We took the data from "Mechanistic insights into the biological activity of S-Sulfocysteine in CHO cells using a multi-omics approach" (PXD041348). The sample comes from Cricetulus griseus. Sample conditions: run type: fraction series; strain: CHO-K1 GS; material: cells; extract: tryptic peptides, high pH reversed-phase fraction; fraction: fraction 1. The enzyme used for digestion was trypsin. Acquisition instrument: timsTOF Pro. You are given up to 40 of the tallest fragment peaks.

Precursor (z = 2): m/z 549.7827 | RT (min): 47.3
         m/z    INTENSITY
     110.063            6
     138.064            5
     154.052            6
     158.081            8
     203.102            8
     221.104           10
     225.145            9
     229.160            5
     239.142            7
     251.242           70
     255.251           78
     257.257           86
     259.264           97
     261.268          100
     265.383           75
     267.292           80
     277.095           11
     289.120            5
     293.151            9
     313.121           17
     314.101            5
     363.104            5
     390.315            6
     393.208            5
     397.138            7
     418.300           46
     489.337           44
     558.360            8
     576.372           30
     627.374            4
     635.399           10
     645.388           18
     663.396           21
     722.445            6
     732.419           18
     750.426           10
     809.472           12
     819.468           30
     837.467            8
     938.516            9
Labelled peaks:
418.30 b1
489.34 b2
558.36 b3-H2O
576.37 b3
645.39 b4-H2O
663.40 b4
732.42 b5-H2O
750.43 b5
809.47 a6
819.47 b6-H2O
837.47 b6
Candidates, best first:
#1 (+304.21)-IASSSSEN | 0.99
Modifications: a TMTpro tag on the N-terminus
Molecular formula: C38[13C]7H76N10[15N]2O19
Calculated mass: 1097.5525 Da
Precursor error: -1.5 ppm
Share of listed intensity explained: 25%
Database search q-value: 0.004
Observed mass: 1097.551 Da